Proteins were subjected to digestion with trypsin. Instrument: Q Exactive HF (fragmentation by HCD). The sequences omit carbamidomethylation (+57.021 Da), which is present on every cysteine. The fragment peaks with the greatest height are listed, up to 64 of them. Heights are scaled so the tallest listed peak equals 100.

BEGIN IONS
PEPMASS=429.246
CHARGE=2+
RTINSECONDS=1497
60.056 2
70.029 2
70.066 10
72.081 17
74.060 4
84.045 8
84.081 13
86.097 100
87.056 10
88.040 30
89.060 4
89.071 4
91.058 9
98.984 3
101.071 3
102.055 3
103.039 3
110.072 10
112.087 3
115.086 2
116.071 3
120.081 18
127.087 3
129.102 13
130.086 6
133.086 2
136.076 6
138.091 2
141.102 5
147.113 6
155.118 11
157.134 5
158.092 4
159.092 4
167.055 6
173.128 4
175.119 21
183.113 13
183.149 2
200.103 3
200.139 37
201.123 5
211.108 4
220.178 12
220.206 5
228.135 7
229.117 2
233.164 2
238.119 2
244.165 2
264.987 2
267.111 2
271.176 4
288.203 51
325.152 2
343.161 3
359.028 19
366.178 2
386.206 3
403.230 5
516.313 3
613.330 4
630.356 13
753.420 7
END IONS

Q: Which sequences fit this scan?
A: NLNIDLR - 98%

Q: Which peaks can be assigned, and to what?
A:
86.097 L/I immonium
87.056 a1
88.040 D immonium
112.087 R-NH3 immonium
158.092 y1-NH3
175.119 y1
200.139 a2
201.123 int ID-CO
211.108 b2-NH3
228.135 b2
229.117 int ID
271.176 y2-NH3
288.203 y2
325.152 b3-NH3
343.161 int NID
386.206 y3-NH3
403.230 y3
516.313 y4
613.330 y5-NH3
630.356 y5

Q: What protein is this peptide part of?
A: Niemann-Pick type C1-related protein (NCR1, Q8I266), residues 329 to 335.

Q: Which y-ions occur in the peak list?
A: y1, y2, y3, y4 and y5.

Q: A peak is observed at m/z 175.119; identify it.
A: The ion y1 gives the peak at m/z 175.119; it corresponds to the last residue (R), charge 1+.

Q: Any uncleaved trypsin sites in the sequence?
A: No missed sites.